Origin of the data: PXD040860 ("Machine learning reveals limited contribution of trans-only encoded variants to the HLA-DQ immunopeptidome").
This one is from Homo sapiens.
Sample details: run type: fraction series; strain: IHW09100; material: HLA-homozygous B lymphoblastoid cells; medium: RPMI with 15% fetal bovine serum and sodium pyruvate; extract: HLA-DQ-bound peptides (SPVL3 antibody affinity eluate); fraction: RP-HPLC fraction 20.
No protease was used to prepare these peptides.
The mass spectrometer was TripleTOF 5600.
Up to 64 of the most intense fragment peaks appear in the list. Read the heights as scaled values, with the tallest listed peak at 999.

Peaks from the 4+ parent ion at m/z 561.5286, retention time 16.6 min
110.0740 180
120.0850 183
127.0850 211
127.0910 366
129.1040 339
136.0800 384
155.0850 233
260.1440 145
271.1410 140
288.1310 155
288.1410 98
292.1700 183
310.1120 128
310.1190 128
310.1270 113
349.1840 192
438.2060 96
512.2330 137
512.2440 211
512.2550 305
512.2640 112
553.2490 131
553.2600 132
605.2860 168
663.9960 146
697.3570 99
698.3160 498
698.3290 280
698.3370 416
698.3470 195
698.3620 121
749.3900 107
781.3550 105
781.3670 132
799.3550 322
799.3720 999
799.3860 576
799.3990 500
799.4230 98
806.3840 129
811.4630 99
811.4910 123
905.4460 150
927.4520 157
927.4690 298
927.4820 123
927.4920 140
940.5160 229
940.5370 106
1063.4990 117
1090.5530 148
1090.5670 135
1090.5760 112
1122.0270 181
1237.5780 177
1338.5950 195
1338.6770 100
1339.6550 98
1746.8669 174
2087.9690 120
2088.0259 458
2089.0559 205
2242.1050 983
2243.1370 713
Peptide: GPVDKGHDVTFYKTWYRSS
Confidence: 99%
Calculated mass: 2242.0807 Da; Error: +2.0 ppm; Matched intensity: 29%; Backbone bonds with an ion: 12 of 18; Protein match: V-type immunoglobulin domain-containing suppressor of T-cell activation (VSIR, Q9H7M9); Organism: Homo sapiens
Peak identities:
799.37  y6
927.47  y7
698.33  y5
155.09  b2
512.24  y4
127.09  a2
2089.06  y17
349.18  y3
110.07  Imm-H
1237.58  y9
1746.87  y14
905.45  b9
1090.55  y8
664.00  y16+++
781.37  y6-H2O
806.38  b8
310.12  GHD internal
1338.68  y10
438.21  DKGH internal